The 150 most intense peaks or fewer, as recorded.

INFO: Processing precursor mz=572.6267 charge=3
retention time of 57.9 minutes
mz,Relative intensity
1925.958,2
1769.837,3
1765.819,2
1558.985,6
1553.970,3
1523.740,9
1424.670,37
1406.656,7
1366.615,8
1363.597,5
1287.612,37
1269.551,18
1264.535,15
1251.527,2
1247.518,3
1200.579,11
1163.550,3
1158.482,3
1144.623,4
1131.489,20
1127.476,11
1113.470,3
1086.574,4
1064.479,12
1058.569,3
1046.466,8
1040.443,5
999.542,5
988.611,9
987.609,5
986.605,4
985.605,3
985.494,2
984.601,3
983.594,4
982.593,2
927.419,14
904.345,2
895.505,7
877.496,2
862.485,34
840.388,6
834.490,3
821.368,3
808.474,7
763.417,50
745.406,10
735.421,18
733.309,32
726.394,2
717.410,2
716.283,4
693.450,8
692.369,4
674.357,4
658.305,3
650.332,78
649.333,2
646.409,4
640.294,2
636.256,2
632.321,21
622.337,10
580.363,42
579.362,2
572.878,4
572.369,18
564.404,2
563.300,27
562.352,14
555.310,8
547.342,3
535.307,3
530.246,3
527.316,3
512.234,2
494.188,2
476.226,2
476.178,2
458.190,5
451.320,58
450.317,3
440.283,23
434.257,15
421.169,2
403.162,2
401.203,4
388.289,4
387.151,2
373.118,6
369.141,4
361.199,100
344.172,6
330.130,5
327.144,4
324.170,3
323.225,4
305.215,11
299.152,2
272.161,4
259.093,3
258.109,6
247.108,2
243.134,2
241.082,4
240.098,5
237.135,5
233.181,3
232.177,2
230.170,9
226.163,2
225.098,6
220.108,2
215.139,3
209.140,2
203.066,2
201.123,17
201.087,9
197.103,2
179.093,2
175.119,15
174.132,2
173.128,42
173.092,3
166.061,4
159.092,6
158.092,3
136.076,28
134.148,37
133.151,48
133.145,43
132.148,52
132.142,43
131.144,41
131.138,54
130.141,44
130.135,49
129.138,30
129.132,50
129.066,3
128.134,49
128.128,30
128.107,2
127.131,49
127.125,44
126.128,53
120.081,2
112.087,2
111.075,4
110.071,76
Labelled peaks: 451.320 is y1 +K[TMTpro], 226.163 is y1^2, 580.363 is y2 +E, 693.450 is y3 +L, 808.474 is y4 +D, 895.505 is y5 +S, 1058.569 is y6 +Y, 201.123 is b2 +SI, 272.161 is b3 +A, 401.203 is b4 +E, 530.246 is b5 +E, 658.305 is b6 +Q, 821.368 is b7 +Y, 562.352 is y2-H2O, 877.496 is y5-H2O, 649.333 is y8-H2O^2, 512.234 is b5-H2O, 640.294 is b6-H2O, 173.128 is a2, 330.130 is int. AEE, 369.141 is int. EEQ-H2O, 387.151 is int. EEQ, 403.162 is int. EQY-H2O, 421.169 is int. EQY, 458.190 is int. AEEQ, 494.188 is int. QYSD, 136.076 is imm Y, 305.215 is tag ion, 126.128 is reporter, 127.125 is reporter, 127.131 is reporter, 128.128 is reporter, 128.134 is reporter, 129.132 is reporter, 129.138 is reporter, 130.135 is reporter, 130.141 is reporter, 131.138 is reporter, 131.144 is reporter, 132.142 is reporter, 132.148 is reporter, 133.145 is reporter, 133.151 is reporter, 134.148 is reporter, 174.132 is a2+i
Best match: SIAEEQYSDLEK[TMTpro], confident, 99%
Modified residues: a TMTpro tag on K12
Error: -0.2 ppm
Source protein: Rho-associated protein kinase 2 (Rock2, Q62868)
Position in protein: 930-941
Taxon: Rattus norvegicus
Precursor neutral mass: 1714.858 Da
Residues the ladder does not order: S1-I2

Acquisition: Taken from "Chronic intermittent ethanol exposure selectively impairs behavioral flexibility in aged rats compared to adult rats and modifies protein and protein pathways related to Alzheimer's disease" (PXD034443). Taxonomy: Rattus norvegicus. The sample was digested using trypsin. Instrument of acquisition: Q Exactive HF.